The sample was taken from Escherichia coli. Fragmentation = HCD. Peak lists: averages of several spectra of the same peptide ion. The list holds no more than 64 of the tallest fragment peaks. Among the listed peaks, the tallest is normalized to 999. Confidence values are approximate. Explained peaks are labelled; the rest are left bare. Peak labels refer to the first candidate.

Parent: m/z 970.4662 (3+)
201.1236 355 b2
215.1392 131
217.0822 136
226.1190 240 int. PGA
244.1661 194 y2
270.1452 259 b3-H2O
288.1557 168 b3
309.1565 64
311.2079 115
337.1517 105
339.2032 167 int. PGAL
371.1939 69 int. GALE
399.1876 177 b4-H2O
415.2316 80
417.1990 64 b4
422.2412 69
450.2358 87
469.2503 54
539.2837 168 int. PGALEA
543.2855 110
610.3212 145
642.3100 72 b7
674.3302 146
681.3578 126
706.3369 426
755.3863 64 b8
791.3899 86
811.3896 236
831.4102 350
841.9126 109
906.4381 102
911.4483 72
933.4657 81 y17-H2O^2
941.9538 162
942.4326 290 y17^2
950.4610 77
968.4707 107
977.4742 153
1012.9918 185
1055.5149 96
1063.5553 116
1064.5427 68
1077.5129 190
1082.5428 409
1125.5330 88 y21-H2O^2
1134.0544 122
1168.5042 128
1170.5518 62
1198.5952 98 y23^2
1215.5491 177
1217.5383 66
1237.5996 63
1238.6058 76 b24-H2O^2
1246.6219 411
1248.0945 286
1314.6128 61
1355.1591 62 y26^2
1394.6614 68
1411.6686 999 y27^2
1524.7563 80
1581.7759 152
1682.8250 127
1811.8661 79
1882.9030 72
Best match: SLSEPGALEAAAETGLPVC(cam)LMHMQGN(deam)PK (good, 85%) / something unlisted (speculative, 15%)
Elemental formula: C123H201N33O42S3
Intensity explained: 37%
Protein: Dihydropteroate synthase (folP, P0AC13)
Location: 119-146
Protein's organism: Escherichia coli
Order taken from the database: G6-A7, E9-A11, A12-N26, P27-K28